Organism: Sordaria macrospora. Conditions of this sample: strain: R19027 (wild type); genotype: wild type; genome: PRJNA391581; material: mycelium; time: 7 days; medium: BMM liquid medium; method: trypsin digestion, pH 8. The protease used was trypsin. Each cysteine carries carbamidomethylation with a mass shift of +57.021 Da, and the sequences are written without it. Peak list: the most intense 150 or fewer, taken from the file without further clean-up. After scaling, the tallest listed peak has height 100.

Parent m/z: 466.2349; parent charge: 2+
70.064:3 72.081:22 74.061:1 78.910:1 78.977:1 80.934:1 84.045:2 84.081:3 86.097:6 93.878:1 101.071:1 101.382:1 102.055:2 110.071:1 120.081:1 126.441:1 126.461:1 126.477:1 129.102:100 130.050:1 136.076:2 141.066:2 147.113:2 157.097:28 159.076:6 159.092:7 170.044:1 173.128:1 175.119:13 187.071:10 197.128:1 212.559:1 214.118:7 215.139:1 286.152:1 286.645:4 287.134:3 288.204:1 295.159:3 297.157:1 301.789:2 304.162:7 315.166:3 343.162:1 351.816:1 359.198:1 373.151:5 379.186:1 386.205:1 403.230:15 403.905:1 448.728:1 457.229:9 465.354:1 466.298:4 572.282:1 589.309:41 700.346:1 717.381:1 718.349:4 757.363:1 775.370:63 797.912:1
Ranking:
  GVGEWVER | confident
Calculated mass: 930.4559 Da; Precursor error: -0.7 ppm; Intensity explained: 89%; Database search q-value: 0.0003
Assigned peaks:
| m/z | ion |
|---|---|
| 72.081 | immonium V |
| 84.045 | immonium E-H2O |
| 102.055 | immonium E |
| 129.102 | a2 |
| 157.097 | b2 |
| 159.076 | int(GE-CO) |
| 159.092 | immonium W |
| 175.119 | y1 |
| 187.071 | int(GE) |
| 214.118 | b3 |
| 286.152 | y2-H2O |
| 286.645 | y4-NH3(2+) |
| 287.134 | y2-NH3 |
| 295.159 | y4(2+) |
| 304.162 | y2 |
| 315.166 | a4 |
| 343.162 | b4 |
| 373.151 | int(GEW) |
| 379.186 | y6-H2O(2+) |
| 386.205 | y3-NH3 |
| 403.230 | y3 |
| 457.229 | precursor-H2O(2+) |
| 572.282 | y4-NH3 |
| 589.309 | y4 |
| 700.346 | y5-H2O |
| 718.349 | y5 |
| 775.370 | y6 |